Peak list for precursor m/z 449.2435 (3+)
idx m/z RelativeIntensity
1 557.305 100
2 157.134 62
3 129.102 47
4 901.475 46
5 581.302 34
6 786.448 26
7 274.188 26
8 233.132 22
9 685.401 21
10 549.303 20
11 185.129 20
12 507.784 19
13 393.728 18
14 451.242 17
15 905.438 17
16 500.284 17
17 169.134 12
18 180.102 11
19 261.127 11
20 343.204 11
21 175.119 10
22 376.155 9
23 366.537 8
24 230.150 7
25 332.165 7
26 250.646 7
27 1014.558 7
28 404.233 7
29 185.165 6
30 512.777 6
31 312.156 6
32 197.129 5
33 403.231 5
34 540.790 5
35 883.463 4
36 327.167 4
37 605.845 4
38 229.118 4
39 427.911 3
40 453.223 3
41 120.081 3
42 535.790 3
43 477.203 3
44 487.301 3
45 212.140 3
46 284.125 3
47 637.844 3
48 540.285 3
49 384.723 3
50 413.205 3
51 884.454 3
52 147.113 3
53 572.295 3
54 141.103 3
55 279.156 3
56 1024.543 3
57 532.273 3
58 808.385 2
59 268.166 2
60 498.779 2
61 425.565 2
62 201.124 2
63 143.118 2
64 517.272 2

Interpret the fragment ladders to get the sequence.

Precursor m/z 449.2435, charge 3+, neutral mass 1344.709 Da.

The y-ion series, read from the C-terminus, with a start of 19.018 (water plus a proton):
y1 175.119: +156.101 = R
y2 274.188: +99.069 = V
y3 403.231: +129.043 = E
y4 500.284: +97.053 = P
y5 557.305: +57.021 = G
y6 685.401: +128.096 = K
y7 786.448: +101.047 = T
y8 901.475: +115.027 = D
y9 1014.558: +113.083 = L/I
The last y ion falls 331.16 short of MH+, which corresponds to an unread stretch

b ions in order from the N-terminus, measured from a proton (1.007):
b2 185.129: +184.122 = maybe A + L/I; order not shown
b3 332.165: +147.036 = M(+15.99)

Together the steps give [184.122]M[Oxidation]LDTKGPEVR, with each open stretch written as its mass. I and L are not distinguished.

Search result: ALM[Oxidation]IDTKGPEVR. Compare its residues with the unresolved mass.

184.122 = AL (calculated 184.121)
Total: 1344.707 Da calculated, 1344.709 Da from the precursor.

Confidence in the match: high
Assignments: 157.13 a2, 175.12 y1, 185.13 b2, 201.12 int(ID-CO), 212.14 int(TK-H2O), 229.12 int(ID), 230.15 int(TK), 233.13 int(LM[Oxidation]-CO), 250.65 y4^2, 261.13 int(LM[Oxidation]), 268.17 b3-CH4SO, 274.19 y2, 279.16 y5^2, 284.13 int(GPE), 332.17 b3, 343.20 y6^2, 376.16 int(M[Oxidation]ID), 384.72 y7-H2O^2, 393.73 y7^2, 403.23 y3, 425.57 y11^3, 427.91 parent-CH4SO^3, 451.24 y8^2, 477.20 int(M[Oxidation]IDT), 498.78 y9-H2O^2, 500.28 y4, 507.78 y9^2, 540.29 y5-NH3, 549.30 y10-CH4SO^2, 557.31 y5, 572.30 y10-H2O^2, 581.30 y10^2, 605.85 y11-CH4SO^2, 637.84 y11^2, 685.40 y6, 786.45 y7, 883.46 y8-H2O, 884.45 y8-NH3, 901.48 y8, 1014.56 y9